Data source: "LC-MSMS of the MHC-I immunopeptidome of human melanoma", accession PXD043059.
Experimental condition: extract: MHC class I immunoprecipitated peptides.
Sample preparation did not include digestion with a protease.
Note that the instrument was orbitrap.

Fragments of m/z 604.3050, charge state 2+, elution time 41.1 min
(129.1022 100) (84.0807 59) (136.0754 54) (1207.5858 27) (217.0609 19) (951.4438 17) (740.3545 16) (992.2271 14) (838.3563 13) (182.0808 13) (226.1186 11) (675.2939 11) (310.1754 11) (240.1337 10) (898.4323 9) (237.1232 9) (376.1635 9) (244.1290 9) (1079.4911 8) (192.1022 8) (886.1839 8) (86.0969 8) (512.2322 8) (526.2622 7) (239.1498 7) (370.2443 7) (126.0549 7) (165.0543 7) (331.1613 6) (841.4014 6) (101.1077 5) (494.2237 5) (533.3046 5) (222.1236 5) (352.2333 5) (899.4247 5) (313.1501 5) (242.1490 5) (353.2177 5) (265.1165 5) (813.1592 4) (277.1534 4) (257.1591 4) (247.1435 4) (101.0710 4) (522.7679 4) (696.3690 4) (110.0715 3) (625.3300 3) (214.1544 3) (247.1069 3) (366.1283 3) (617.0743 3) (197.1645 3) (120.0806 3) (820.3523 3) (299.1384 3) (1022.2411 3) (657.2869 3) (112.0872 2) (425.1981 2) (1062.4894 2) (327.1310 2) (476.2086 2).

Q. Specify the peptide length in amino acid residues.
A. Peptide length = 9 residues.

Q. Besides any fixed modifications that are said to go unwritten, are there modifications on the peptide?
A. The answer is no.

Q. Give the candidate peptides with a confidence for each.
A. KQIYYSDKY, very strong

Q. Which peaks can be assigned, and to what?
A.
182.0808 → y1
310.1754 → y2
425.1981 → y3
512.2322 → y4
675.2939 → y5
838.3563 → y6
951.4438 → y7
1079.4911 → y8
257.1591 → b2
370.2443 → b3
533.3046 → b4
696.3690 → b5
898.4323 → b7
494.2237 → y4-H2O
657.2869 → y5-H2O
820.3523 → y6-H2O
1062.4894 → y8-NH3
239.1498 → b2-H2O
240.1337 → b2-NH3
352.2333 → b3-H2O
353.2177 → b3-NH3
101.1077 → a1
1207.5858 → p
313.1501 → internal SDK-H2O
331.1613 → internal SDK
366.1283 → internal YSD
84.0807 → immonium K-NH3
86.0969 → immonium L/I
101.0710 → immonium Q
136.0754 → immonium Y

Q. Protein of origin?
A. Cyclin-dependent kinases regulatory subunit 1 (CKS1B, P61024), residues 4 to 12 (not unique: other genes encoding it, 1).

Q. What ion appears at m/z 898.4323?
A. The identity of the m/z 898.4323 peak is b7: the first 7 residues (KQIYYSD), charge 1+.